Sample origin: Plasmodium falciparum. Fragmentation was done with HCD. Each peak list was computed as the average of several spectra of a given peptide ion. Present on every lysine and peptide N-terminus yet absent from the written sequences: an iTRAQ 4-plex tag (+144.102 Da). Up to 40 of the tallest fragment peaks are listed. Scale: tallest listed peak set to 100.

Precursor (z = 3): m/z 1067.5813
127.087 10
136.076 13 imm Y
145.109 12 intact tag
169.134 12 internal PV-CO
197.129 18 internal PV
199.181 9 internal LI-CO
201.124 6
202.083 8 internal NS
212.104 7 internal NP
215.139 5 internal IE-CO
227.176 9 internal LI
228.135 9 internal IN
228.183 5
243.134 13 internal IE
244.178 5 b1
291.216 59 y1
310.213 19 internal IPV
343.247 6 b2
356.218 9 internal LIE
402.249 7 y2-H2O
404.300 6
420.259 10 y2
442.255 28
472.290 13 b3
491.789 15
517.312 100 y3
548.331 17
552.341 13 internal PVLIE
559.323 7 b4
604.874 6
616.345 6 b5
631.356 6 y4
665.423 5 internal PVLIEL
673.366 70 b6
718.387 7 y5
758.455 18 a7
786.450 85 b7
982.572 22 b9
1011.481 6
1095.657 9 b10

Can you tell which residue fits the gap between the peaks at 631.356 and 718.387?
Delta = 87.031; match: serine (S) (residue mass 87.032).

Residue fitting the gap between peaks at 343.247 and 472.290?
The two peaks differ by 129.043; this matches glutamate (E), residue mass 129.043.

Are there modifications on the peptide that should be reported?
No.

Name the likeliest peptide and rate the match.
VVESGGIPVLIELINSGLQQYESNPEK 99%